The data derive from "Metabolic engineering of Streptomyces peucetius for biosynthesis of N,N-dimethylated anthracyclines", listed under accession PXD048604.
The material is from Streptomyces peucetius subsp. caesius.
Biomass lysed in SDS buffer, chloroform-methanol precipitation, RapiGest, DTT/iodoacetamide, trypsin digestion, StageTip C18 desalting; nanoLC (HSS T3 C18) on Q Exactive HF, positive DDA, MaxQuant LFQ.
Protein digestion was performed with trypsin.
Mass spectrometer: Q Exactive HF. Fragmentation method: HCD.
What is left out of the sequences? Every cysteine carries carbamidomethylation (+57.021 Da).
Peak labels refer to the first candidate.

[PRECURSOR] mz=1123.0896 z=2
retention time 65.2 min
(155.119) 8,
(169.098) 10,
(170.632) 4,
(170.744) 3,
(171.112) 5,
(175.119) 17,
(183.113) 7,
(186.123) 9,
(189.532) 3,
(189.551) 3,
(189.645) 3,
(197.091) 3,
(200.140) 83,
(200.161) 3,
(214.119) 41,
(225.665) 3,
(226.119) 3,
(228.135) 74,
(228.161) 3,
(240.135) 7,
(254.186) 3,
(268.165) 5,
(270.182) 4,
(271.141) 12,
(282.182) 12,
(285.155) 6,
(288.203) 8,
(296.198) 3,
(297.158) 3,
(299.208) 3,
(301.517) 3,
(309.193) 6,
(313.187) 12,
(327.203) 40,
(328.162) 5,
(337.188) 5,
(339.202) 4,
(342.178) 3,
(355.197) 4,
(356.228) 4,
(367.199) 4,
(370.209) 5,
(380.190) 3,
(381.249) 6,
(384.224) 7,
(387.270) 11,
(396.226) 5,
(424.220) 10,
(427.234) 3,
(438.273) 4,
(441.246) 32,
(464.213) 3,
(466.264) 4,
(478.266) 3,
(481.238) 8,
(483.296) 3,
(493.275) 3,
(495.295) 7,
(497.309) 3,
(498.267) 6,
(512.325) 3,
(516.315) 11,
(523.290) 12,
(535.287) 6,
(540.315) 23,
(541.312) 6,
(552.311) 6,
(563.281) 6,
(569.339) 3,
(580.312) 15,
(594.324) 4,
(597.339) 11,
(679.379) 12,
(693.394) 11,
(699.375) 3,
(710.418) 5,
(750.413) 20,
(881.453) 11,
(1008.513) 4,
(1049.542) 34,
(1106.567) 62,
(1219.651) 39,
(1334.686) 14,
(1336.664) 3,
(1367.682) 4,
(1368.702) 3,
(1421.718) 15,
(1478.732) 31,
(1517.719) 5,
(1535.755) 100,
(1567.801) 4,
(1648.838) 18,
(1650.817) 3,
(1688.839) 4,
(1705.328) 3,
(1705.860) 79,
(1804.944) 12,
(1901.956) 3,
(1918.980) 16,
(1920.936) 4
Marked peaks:
175.119	y1
288.203	y2
387.270	y3
516.315	y4
679.379	y5
750.413	y6
881.453	y7
1049.542	y9
1106.567	y10
1219.651	y11
1334.686	y12
1421.718	y13
1478.732	y14
1535.755	y15
1648.838	y16
1705.860	y17
1804.944	y18
1918.980	y19
228.135	b2
327.203	b3
441.246	b4
540.315	b5
597.339	b6
710.418	b7
1688.839	y17-NH3
1901.956	y19-NH3
309.193	b3-H2O
424.220	b4-NH3
523.290	b5-NH3
580.312	b6-NH3
693.394	b7-NH3
1008.513	b11-H2O
200.140	a2
299.208	a3
569.339	a6
169.098	int. PA
171.112	int. GI
186.123	int. VN-CO
214.119	int. VN
226.119	int. GPA
268.165	int. LGP
270.182	int. VGI
271.141	int. NVG
285.155	int. GIGG
313.187	int. VNV
339.202	int. LGPA
370.209	int. VNVG
384.224	int. NVGI
ID: NIVNVGIGGSDLGPAMAYEVLR
Match confidence: 0.99
Formula: C98H161N27O31S
Calculated monoisotopic mass: 2244.1573 Da
Error: +3.3 ppm
Intensity explained: 81%
Neutral mass: 2244.165 Da
Stretches of unproven order: N1-I2, P14-A15